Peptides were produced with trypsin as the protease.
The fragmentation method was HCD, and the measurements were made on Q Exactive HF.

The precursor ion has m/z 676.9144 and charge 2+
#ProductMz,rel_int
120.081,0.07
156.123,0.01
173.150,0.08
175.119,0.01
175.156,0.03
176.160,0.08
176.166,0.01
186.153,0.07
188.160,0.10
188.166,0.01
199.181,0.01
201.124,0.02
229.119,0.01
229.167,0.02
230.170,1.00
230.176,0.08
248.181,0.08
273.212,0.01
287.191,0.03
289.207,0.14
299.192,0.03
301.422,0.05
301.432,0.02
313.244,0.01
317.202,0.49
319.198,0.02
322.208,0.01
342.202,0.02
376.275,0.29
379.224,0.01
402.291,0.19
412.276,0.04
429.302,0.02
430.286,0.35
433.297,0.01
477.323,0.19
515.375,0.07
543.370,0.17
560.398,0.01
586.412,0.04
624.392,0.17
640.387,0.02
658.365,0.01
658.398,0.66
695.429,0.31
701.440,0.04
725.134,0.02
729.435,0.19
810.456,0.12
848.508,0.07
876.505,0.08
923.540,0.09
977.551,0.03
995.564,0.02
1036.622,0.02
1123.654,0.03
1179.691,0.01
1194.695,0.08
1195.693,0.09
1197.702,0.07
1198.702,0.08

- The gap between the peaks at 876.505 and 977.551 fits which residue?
  Delta = 101.046; match: threonine (T) (residue mass 101.048).

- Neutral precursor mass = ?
  Multiplying (m/z − 1.00728) by 2 gives a neutral mass of 1351.814 Da.

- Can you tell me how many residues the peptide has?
  Residue count: 8.

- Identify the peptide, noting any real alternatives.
  (+229.16)-SLLN(+0.98)AFTK(+229.16)
Reliability: 99%
Next best: none

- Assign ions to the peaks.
  120.081: imm(F), 201.124: int. LN(+0.98)-CO, 229.119: int. LN(+0.98), 230.170: cleaved tag, 289.207: a1, 317.202: b1, 342.202: int. LLN(+0.98), 376.275: y1, 402.291: a2, 412.276: b2-H2O, 430.286: b2, 477.323: y2, 515.375: a3, 543.370: b3, 624.392: y3, 640.387: b4-H2O, 658.398: b4, 695.429: y4, 701.440: a5, 729.435: b5, 810.456: y5, 848.508: a6, 876.505: b6, 923.540: y6, 977.551: b7, 1036.622: y7

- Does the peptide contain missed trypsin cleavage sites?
  Missed sites: 0.

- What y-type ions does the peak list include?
  y1, y2, y3, y4, y5, y6 and y7.

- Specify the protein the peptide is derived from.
  SH3 and multiple ankyrin repeat domains protein 2 (Shank2, Q80Z38), residues 3 to 10.

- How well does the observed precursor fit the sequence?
  The theoretical m/z is 676.9131, which gives an error of +1.9 ppm.